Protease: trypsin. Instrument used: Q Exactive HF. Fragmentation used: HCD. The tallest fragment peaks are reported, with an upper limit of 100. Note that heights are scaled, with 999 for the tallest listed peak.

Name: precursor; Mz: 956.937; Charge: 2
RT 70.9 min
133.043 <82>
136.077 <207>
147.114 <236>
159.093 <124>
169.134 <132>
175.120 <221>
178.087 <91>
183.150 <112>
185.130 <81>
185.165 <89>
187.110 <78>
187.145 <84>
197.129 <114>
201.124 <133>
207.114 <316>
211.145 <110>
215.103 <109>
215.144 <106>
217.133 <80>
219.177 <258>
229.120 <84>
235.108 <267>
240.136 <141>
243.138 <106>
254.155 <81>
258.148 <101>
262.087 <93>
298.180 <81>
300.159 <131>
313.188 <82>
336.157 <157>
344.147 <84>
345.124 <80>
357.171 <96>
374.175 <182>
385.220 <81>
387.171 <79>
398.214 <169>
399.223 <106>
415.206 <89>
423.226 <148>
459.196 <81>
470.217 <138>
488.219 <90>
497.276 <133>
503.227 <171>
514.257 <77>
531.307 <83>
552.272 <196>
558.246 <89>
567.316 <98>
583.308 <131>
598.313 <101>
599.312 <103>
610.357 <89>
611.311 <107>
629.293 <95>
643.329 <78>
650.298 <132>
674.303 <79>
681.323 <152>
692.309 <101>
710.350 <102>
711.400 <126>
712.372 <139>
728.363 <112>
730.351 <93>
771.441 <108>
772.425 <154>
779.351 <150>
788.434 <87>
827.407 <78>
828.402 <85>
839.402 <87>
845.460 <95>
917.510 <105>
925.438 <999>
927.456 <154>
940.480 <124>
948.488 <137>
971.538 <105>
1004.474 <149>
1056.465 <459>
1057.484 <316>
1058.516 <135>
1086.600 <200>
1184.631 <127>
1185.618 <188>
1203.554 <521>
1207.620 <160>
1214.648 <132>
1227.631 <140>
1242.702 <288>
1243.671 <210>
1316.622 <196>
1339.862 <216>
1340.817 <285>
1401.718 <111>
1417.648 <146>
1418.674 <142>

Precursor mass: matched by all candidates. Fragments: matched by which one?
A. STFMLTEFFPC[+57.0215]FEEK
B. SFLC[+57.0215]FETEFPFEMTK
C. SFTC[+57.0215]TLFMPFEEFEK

Answer: C

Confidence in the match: 99%
Fragment ions: imm C(cam) at 133.043; y1 at 147.114; a2 at 207.114; b2 at 235.108; y2-H2O at 258.148; b3 at 336.157; PFE internal at 374.175; y3 at 423.226; y4 at 552.272; y10-NH3^2+ at 650.298; y5 at 681.323; b6-H2O at 692.309; y7 at 925.438; y8 at 1056.465; y9 at 1203.554; y10 at 1316.622; y11 at 1417.648